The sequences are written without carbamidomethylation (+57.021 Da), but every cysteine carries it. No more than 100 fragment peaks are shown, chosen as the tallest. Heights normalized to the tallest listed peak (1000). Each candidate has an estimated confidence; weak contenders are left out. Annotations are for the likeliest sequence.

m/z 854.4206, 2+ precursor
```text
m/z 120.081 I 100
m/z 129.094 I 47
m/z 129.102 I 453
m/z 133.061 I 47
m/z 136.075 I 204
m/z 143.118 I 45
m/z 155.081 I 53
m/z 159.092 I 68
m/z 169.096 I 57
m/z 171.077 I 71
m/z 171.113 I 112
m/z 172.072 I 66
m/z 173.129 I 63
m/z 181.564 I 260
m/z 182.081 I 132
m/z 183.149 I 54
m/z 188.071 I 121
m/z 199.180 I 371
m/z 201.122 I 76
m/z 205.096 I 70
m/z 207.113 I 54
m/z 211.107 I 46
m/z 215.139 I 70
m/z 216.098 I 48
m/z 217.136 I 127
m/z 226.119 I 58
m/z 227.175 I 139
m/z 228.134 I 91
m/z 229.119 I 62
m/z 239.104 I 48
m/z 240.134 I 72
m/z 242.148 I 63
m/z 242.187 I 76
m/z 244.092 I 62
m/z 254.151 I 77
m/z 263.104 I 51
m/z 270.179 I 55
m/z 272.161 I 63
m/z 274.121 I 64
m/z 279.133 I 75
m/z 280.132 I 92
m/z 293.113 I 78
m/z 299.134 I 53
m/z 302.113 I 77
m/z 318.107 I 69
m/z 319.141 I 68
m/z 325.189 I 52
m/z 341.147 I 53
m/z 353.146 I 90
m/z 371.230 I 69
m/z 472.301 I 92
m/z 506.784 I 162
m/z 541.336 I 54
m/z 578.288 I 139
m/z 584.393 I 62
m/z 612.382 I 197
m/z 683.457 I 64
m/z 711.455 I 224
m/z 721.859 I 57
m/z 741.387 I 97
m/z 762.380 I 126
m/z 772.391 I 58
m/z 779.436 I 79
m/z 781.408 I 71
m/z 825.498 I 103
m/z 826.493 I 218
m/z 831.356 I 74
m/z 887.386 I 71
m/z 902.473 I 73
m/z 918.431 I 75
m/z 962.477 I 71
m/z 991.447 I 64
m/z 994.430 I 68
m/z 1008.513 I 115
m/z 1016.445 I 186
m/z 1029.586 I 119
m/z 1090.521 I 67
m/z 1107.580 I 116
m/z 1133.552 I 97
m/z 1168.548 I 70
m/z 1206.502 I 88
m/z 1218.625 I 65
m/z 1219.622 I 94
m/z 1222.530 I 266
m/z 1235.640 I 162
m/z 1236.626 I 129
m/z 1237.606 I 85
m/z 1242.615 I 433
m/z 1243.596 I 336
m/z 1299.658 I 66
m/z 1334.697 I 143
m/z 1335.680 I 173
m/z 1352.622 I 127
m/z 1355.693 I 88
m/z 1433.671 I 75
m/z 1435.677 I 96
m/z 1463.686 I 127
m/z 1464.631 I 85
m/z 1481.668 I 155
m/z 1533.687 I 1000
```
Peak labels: imm(F) at 120.081 | imm(Y) at 136.075 | y1 at 182.081 | a2 at 199.180 | b2 at 227.175 | y2 at 239.104 | y3 at 353.146 | b7 at 902.473 | y9 at 962.477 | y11 at 1237.606 | b11 at 1242.615 | y12 at 1352.622 | b12 at 1355.693 | y13-NH3 at 1464.631 | y13 at 1481.668
Best candidate: LIEDQFRGPADINGY (99%)
Modified residues: none
Elemental formula: C76H114N20O25
Theoretical neutral mass: 1706.8264 Da
Error: +0.1 ppm
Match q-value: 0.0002
Protein: Inactive phospholipase C-like protein 1 (PLCL1, Q15111)
Position in protein: 417-431
Species: Homo sapiens
Observed mass: 1706.827 Da
Order not shown by the fragments: Q5-F6, G8-D11

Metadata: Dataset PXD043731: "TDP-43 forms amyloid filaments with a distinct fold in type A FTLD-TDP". The biological material was derived from Homo sapiens. enzyme=chymotrypsin. The peptide ions were fragmented by HCD; the mass spectrometer was Orbitrap Eclipse.